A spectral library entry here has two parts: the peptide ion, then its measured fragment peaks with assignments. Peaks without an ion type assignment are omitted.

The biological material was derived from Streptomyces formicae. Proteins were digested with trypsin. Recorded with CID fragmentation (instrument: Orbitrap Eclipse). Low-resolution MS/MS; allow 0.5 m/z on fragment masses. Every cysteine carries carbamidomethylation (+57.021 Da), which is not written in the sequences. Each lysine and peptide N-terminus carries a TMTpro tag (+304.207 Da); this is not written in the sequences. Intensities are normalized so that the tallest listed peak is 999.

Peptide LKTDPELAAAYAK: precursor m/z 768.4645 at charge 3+
451.36 [163] "y1",
522.41 [200] "y2",
523.42 [38] "y2 isotope",
533.84 [999] "b4(2+)",
646.92 [68] "b6(2+)",
685.41 [256] "y3",
686.39 [93] "y3 isotope",
703.42 [99] "b7(2+)",
738.98 [198] "b8(2+)",
756.53 [148] "y4",
757.51 [88] "y4 isotope",
774.50 [54] "b9(2+)",
809.95 [251] "b10(2+)",
827.48 [82] "y5",
828.45 [44] "y5 isotope",
891.55 [135] "b11(2+)",
898.53 [36] "y6",
927.53 [115] "b12(2+)",
1066.75 [80] "b4",
1067.65 [41] "b4 isotope",
1237.72 [331] "y9"
Estimated confidence: confident, 99%

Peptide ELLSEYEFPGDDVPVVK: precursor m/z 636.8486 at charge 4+
275.68 [72] "y2(2+)",
373.76 [759] "y4(2+)",
451.35 [553] "y1",
452.32 [82] "y1 isotope",
520.28 [298] "b6(2+)",
547.30 [36] "b2",
550.44 [477] "y2",
551.45 [123] "y2 isotope",
615.35 [999] "y9(2+)",
649.45 [92] "y3",
658.36 [245] "b8(2+)",
660.39 [131] "b3",
661.27 [39] "b3 isotope",
688.89 [454] "y10(2+)",
746.55 [220] "y4",
753.43 [156] "y11(2+)",
834.92 [54] "y12(2+)",
850.36 [102] "b12(2+)",
876.51 [331] "b5",
877.49 [138] "b5 isotope",
900.42 [314] "b13(2+)",
1039.56 [42] "b6",
1168.58 [208] "b7",
1169.65 [111] "b7 isotope",
1315.71 [259] "b8",
1316.73 [174] "b8 isotope"
Estimated confidence: confident, 99%